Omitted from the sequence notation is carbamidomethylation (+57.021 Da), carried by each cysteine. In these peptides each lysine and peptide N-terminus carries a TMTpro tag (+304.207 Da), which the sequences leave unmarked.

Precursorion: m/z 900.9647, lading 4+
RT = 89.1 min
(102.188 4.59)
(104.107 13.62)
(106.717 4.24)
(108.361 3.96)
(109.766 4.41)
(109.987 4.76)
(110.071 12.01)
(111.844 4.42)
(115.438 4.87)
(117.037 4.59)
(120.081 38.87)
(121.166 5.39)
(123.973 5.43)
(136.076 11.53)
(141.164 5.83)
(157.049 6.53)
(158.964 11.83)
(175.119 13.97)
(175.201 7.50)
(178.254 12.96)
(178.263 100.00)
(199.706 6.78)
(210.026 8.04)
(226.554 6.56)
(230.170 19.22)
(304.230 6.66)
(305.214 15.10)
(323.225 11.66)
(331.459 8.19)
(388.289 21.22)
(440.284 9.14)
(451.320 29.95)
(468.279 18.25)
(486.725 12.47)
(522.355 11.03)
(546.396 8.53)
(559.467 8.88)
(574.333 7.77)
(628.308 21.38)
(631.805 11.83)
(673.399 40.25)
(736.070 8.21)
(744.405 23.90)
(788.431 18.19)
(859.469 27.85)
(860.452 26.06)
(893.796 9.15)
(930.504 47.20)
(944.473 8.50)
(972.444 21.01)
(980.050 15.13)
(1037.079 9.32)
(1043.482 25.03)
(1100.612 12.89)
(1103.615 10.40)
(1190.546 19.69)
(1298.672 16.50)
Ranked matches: {"YCTQDAFFQIKEVDM[Oxidation]GLAADVGTLQR": "90%"}
Mods: oxidation on M15; Precursor error: +1.3 ppm; Intensity explained: 42%; Backbone bonds with an ion: 12 of 25; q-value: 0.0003
Peak labels:
120.081 immonium F
136.076 immonium Y
175.119 y1
305.214 tag ion
440.284 a1
468.279 b1
574.333 y5
628.308 b2
673.399 y6
788.431 y7
859.469 y8
930.504 y9
972.444 b5
1043.482 b6
1100.612 y11
1190.546 b7
1298.672 y13-CH4SO

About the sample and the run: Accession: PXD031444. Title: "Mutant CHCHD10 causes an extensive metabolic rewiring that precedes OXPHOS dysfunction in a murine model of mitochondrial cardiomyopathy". Sample species: Mus musculus. The sample: material: heart. Proteolysis: trypsin. How were the spectra acquired? On Orbitrap Fusion Lumos, using HCD.